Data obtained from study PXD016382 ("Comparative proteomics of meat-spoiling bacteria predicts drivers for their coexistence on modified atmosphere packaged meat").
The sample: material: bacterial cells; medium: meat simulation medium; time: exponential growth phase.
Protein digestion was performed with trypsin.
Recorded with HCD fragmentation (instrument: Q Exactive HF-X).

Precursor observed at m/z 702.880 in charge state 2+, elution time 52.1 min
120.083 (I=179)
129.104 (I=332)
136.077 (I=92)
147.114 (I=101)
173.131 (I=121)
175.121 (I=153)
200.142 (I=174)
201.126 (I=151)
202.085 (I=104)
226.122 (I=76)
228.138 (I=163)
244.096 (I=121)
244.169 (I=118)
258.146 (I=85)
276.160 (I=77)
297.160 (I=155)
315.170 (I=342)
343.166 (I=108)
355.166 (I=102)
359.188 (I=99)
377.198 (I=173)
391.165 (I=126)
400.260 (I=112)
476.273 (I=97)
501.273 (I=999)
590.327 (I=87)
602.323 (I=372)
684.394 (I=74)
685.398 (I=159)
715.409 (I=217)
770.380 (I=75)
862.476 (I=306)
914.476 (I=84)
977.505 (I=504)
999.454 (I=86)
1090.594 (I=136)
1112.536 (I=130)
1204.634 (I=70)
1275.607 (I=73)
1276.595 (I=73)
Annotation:
y1 +K 147.114
y2 +E 276.160
y4 +PQ 501.273
y5 +T 602.323
y6 +L 715.409
y7 +F 862.476
y8 +D 977.505
y9 +L 1090.594
y10 +N 1204.634
b2 +LS 201.126
b3 +N 315.170
y1-H2O 129.104
y2-H2O 258.146
b3-H2O 297.160
a2 173.131
int(NL-CO) 200.142
int(SN) 202.085
int(PQ) 226.122
int(NL) 228.138
int(NLD) 343.166
int(PQE) 355.166
imm(F) 120.083
Call: LSNLDFLTPQEK (secure, 99%)
Intensity explained: 72%; Bond coverage: 9 of 11; From protein: CRISPR-associated endonuclease Cas9 (cas9, A0A9Q3SXR2); Position in protein: 653-664; Protein's organism: Leuconostoc gasicomitatum; Precursor neutral mass: 1403.745 Da